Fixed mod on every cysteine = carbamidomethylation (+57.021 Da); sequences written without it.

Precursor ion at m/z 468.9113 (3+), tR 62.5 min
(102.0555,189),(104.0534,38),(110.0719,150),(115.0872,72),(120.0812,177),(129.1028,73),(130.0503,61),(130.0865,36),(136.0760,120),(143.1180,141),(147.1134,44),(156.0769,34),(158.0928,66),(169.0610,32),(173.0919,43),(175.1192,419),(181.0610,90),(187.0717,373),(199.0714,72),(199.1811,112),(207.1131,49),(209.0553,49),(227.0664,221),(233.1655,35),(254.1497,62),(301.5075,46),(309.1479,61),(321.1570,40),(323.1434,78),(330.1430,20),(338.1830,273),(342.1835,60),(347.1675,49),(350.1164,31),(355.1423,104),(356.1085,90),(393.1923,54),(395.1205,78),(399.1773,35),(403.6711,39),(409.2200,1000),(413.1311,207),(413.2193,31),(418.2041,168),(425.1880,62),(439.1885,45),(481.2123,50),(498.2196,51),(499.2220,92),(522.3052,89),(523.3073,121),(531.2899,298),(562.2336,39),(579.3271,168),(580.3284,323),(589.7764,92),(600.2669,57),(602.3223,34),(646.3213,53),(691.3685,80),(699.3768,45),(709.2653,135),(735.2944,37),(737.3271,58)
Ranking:
- LINDVLHHCQR (0.70)
Fragment matches:
  175.1192 y1 +R
  600.2669 y4 +HCQ
  737.3271 y5 +H
  589.7764 y9++
  646.3213 y10++ +I
  158.0928 y1-NH3
  199.1811 a2
  110.0719 imm H

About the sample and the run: Sample conditions: organism: Gallus gallus; fraction: high-pH fraction 7. Enzymatic digestion was performed using trypsin. Instrument: Q Exactive (fragmentation by HCD).